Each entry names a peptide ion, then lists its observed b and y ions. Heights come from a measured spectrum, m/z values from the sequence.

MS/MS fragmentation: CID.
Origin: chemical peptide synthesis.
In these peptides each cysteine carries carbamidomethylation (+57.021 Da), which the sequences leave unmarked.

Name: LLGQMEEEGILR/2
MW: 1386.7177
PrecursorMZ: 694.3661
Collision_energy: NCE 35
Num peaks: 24
227.18 130 b2
284.20 40 b3
288.20 230 y2
358.70 40 y6++
401.29 70 y3
412.26 130 b4
458.31 340 y4
488.74 40 y8++
543.30 180 b5
552.77 90 y9++
581.28 400 y10++
587.35 240 y5
637.82 310 y11++
672.34 220 b6
716.39 410 y6
801.38 90 b7
845.44 689 y7
930.42 120 b8
976.48 869 y8
987.45 90 b9
1100.53 200 b10
1104.54 40 y9
1161.56 999 y10
1213.61 130 b11

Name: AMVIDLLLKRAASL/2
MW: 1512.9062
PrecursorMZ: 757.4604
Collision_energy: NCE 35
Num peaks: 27
302.15 216 b3
415.24 133 b4
436.29 17 y8++
492.83 266 y9++
499.31 50 b9++
517.31 699 y5
530.26 366 b5
550.35 200 y10++
577.36 183 b10++
606.89 566 y11++
612.88 150 b11++
643.35 533 b6
645.40 999 y6
648.40 366 b12++
656.42 666 y12++
691.91 699 b13++
721.94 183 y13++
869.52 250 b8
871.57 716 y8
984.66 782 y9
997.61 33 b9
1099.68 616 y10
1153.71 133 b10
1212.77 266 y11
1224.75 33 b11
1295.79 33 b12
1311.84 67 y12

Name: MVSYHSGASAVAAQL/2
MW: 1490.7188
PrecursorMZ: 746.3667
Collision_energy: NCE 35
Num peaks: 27
260.16 130 y2
331.20 90 y3
402.23 160 y4
496.22 30 b10++
501.30 110 y5
545.75 120 b11++
572.34 170 y6
581.27 350 b12++
587.80 40 y12++
616.79 519 b13++
618.27 50 b5
631.31 340 y13++
659.37 120 y7
680.82 909 b14++
705.30 40 b6
730.41 20 y8
762.32 20 b7
833.36 140 b8
874.46 40 y10
920.39 80 b9
991.43 210 b10
1011.52 30 y11
1090.50 999 b11
1161.54 430 b12
1174.59 20 y12
1232.57 639 b13
1261.62 80 y13

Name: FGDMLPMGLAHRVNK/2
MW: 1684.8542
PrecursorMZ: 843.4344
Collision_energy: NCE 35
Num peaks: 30
261.16 31 y2
320.12 125 b3
360.22 31 y3
451.16 62 b4
513.29 62 y9++
516.33 187 y4
561.81 187 y10++
564.25 156 b5
618.36 343 y11++
653.38 156 y5
661.30 62 b6
663.83 62 b12++
683.88 343 y12++
713.36 125 b13++
724.42 187 y6
741.39 125 y13++
769.90 187 y14++
770.38 375 b14++
792.34 125 b7
894.53 281 y8
962.45 94 b9
1025.57 94 y9
1033.48 62 b10
1122.62 999 y10
1170.54 94 b11
1235.70 156 y11
1326.64 62 b12
1425.71 125 b13
1538.79 94 y14
1539.76 62 b14

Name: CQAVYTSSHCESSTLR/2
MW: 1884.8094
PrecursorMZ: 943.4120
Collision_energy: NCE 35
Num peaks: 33
289.10 40 b2
360.13 220 b3
389.25 10 y3
459.20 130 b4
476.28 50 y4
538.74 10 y9++
563.31 140 y5
582.26 10 y10++
622.27 50 b5
632.78 10 y11++
692.36 70 y6
705.77 60 b12++
714.31 120 y12++
723.31 30 b6
763.85 140 y13++
799.81 270 b14++
810.35 20 b7
852.39 240 y7
863.40 10 y15++
897.38 90 b8
989.45 280 y8
1034.44 80 b9
1076.48 390 y9
1163.51 470 y10
1194.47 60 b10
1264.56 839 y11
1323.51 140 b11
1410.54 60 b12
1427.62 999 y12
1526.69 170 y13
1597.73 130 y14
1598.62 20 b14
1711.71 50 b15

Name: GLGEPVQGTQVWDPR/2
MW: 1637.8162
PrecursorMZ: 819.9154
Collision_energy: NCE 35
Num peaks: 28
272.17 666 y2
357.18 48 b4
387.20 95 y3
454.23 32 b5
479.74 16 y8++
543.77 48 y9++
553.30 95 b6
573.28 159 y4
593.30 16 y10++
641.83 507 y11++
672.35 174 y5
681.36 174 b7
706.35 95 y12++
734.86 206 y13++
738.38 127 b8
791.40 111 y14++
800.40 159 y6
839.43 32 b9
901.45 95 y7
958.47 317 y8
967.48 111 b10
1066.55 143 b11
1086.53 127 y9
1185.60 32 y10
1252.63 159 b12
1282.65 285 y11
1367.66 999 b13
1464.71 16 b14

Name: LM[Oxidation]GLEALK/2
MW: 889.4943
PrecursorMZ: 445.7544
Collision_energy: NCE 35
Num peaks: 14
147.11 30 y1
260.20 20 y2
261.13 190 b2
318.15 30 b3
331.23 60 y3
389.21 90 y7++
431.23 20 b4
460.28 60 y4
560.27 20 b5
573.36 30 y5
630.38 999 y6
631.31 360 b6
744.40 50 b7
777.42 150 y7

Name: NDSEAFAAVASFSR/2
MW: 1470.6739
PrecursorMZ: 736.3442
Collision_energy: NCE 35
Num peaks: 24
230.08 40 b2
262.15 70 y2
317.11 20 b3
409.22 310 y3
446.15 70 b4
478.25 40 y9++
496.25 969 y4
517.19 120 b5
567.29 999 y5
621.81 40 y12++
664.26 250 b6
666.36 619 y6
679.32 10 y13++
806.33 270 b8
808.43 709 y8
905.40 539 b9
955.50 549 y9
976.44 619 b10
1026.54 370 y10
1063.47 260 b11
1155.58 110 y11
1210.54 30 b12
1242.61 110 y12
1297.57 60 b13

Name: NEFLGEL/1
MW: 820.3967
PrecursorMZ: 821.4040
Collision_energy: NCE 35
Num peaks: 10
244.09 30 b2
261.14 20 y2
318.17 20 y3
391.16 350 b3
431.25 120 y4
504.25 310 b4
561.27 190 b5
578.32 250 y5
690.31 999 b6
707.36 10 y6

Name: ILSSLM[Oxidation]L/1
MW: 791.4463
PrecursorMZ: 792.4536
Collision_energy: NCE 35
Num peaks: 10
227.18 20 b2
279.14 260 y2
314.21 80 b3
392.22 170 y3
401.24 300 b4
479.25 110 y4
514.32 519 b5
566.29 490 y5
661.36 999 b6
679.37 130 y6

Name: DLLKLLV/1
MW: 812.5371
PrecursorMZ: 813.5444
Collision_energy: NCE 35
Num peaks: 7
342.20 120 b3
470.30 170 b4
472.35 80 y4
583.38 539 b5
585.43 50 y5
696.47 999 b6
698.52 50 y6

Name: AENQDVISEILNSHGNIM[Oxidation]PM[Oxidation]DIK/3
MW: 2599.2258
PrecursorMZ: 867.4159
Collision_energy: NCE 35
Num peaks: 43
260.20 20 y2
310.16 10 y5++
315.13 20 b3
375.22 10 y3
440.22 20 y7++
443.19 30 b4
497.24 30 y8++
558.22 70 b5
594.28 30 y10++
619.31 70 y5
637.80 40 y11++
657.28 110 b6
694.82 130 y12++
751.36 130 y13++
766.35 110 y6
770.37 120 b7
775.88 70 b14++
804.39 30 b15++
807.90 90 y14++
857.40 120 b8
872.42 10 y15++
879.43 30 y7
915.94 779 y16++
917.95 40 b17++
972.48 999 y17++
986.44 40 b9
991.47 60 b18++
993.47 30 y8
1022.02 210 y18++
1039.99 30 b19++
1050.50 60 y9
1079.53 639 y19++
1099.53 40 b10
1113.51 40 b20++
1143.56 220 y20++
1171.03 50 b21++
1187.55 20 y10
1200.58 450 y21++
1212.61 50 b11
1227.57 30 b22++
1274.59 10 y11
1326.65 10 b12
1388.63 20 y12

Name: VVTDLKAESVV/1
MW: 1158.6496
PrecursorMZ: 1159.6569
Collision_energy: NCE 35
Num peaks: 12
415.22 10 b4
528.30 70 b5
632.36 30 y6
656.40 60 b6
727.43 150 b7
745.45 100 y7
856.48 300 b8
860.47 20 y8
943.51 200 b9
961.52 40 y9
1042.58 999 b10
1060.59 20 y10